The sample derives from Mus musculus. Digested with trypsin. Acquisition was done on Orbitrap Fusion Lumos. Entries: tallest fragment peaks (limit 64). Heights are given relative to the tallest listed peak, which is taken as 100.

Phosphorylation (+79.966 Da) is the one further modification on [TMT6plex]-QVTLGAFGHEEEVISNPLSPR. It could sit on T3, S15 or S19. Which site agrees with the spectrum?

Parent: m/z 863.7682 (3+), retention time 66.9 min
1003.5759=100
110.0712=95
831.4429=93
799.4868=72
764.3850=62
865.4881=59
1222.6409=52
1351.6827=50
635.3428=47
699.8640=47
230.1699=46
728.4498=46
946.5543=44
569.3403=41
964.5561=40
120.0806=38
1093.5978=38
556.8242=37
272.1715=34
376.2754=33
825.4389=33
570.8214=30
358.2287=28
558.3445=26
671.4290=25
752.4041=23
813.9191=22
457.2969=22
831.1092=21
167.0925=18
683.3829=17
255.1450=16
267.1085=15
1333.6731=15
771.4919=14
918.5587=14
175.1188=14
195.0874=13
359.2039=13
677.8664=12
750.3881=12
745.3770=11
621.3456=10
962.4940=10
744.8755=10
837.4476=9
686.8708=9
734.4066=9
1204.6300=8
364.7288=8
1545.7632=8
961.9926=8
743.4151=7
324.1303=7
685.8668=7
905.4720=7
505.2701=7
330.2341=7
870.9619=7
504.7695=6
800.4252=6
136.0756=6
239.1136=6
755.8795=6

On the basis of y3 at 359.2039, y5 at 569.3403 and y6 at 683.3829, the site that fits is S15, not S19. Placement on S15 fits b12 2+ at 764.3850, b6 at 799.4868 and b8 at 1003.5759; placement on T3 does not. [TMT6plex]-QVTLGAFGHEEEVIS[Phospho]NPLSPR, modified at S15.

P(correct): 99%
Peaks accounted for: b8 (1003.5759) | H immonium (110.0712) | b6 (799.4868) | b12 2+ (764.3850) | y8-H3PO4 (865.4881) | y11-H3PO4 (1222.6409) | y12-H3PO4 (1351.6827) | b10 2+ (635.3428) | b11 2+ (699.8640) | tag ion (230.1699) | b5 (728.4498) | b7 (946.5543) | y5 (569.3403) | y9-H3PO4 (964.5561) | F immonium (120.0806) | y10-H3PO4 (1093.5978) | y2 (272.1715) | b9 2+ (570.8214) | b1 (358.2287) | b3 (558.3445) | b4 (671.4290) | y7-H3PO4 (752.4041) | b13 2+ (813.9191) | b2 (457.2969) | prec-H3PO4 3+ (831.1092) | int GH-CO (167.0925) | y6 (683.3829) | y2-NH3 (255.1450) | int HE (267.1085) | a6 (771.4919) | a7 (918.5587) | y1 (175.1188) | int GH (195.0874) | y3 (359.2039) | y13-H3PO4 2+ iso1 (745.3770) | b16-H3PO4 2+ iso1 (962.4940) | y13-H3PO4 2+ (744.8755) | y14-H3PO4 (1545.7632) | b16-H3PO4 2+ (961.9926) | int GHE (324.1303) | a1 (330.2341) | int HE-CO (239.1136)